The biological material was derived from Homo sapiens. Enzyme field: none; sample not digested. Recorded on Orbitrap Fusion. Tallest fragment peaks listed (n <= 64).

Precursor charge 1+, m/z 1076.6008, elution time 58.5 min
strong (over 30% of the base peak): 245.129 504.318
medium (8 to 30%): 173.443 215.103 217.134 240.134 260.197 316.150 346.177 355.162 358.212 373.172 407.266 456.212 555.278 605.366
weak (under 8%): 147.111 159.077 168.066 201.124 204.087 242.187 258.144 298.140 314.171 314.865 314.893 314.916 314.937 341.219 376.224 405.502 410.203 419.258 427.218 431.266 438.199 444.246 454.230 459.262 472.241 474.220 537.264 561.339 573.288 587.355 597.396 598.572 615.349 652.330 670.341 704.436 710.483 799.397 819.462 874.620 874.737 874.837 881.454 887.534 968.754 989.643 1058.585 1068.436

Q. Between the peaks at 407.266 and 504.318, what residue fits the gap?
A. The two peaks differ by 97.052; this matches proline (P), residue mass 97.053.

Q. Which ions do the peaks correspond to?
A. [(147.111, "y1"), (260.197, "y2"), (407.266, "y3"), (504.318, "y4"), (605.366, "y5"), (704.436, "y6"), (819.462, "y7"), (159.077, "b2"), (258.144, "b3"), (373.172, "b4"), (472.241, "b5"), (573.288, "b6"), (670.341, "b7"), (242.187, "y2-H2O"), (587.355, "y5-H2O"), (454.230, "b5-H2O"), (555.278, "b6-H2O"), (652.330, "b7-H2O"), (799.397, "b8-H2O"), (444.246, "a5"), (1058.585, "precursor-H2O"), (201.124, "internal TV"), (215.103, "internal VD"), (217.134, "internal PF-CO"), (245.129, "internal PF"), (298.140, "internal TVD-H2O"), (314.171, "internal VDV"), (316.150, "internal TVD"), (346.177, "internal TPF"), (358.212, "internal PFI"), (459.262, "internal TPFI")]

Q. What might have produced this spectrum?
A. GTVDVTPFIK (0.99)